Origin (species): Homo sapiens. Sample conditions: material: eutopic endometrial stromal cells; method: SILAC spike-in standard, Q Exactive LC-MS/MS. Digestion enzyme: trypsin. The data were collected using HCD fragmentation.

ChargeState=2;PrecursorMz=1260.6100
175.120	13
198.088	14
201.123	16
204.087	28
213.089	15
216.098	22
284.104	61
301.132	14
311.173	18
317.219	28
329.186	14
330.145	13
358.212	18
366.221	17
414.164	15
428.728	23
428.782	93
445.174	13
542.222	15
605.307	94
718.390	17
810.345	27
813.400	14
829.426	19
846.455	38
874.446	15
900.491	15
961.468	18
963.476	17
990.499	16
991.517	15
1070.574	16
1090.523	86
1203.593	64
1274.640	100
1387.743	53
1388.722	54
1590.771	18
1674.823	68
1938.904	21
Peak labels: [(198.09, "internal NT-H2O"), (216.10, "internal NT"), (284.10, "b_2-NH3"), (301.13, "b_2"), (317.22, "y_3"), (605.31, "y_5"), (718.39, "y_6"), (829.43, "y_7-NH3"), (846.46, "y_7"), (961.47, "y_8"), (1090.52, "y_9"), (1203.59, "y_10"), (1274.64, "y_11"), (1387.74, "y_12"), (1674.82, "y_15")]
Interpretation: WNTDNTLGTEIAIEDQIC[Carbamidomethyl]QGLK at M+1
Chance of being right: 85%
Other candidates: WNTDN[Deamidated]TLGTEIAIEDQIC[Carbamidomethyl]QGLK [5%]
Monoisotopic mass: 2518.2010 Da | Explained intensity: 56% | Bonds covered: 11 of 21 | Protein: Non-selective voltage-gated ion channel VDAC2 (VDAC2, P45880) | Neutral mass: 2519.205 Da (M+1 peak) | Residues the ladder does not order: W1-N2, T3-L7, G8-E10, C18-Q19, G20-K22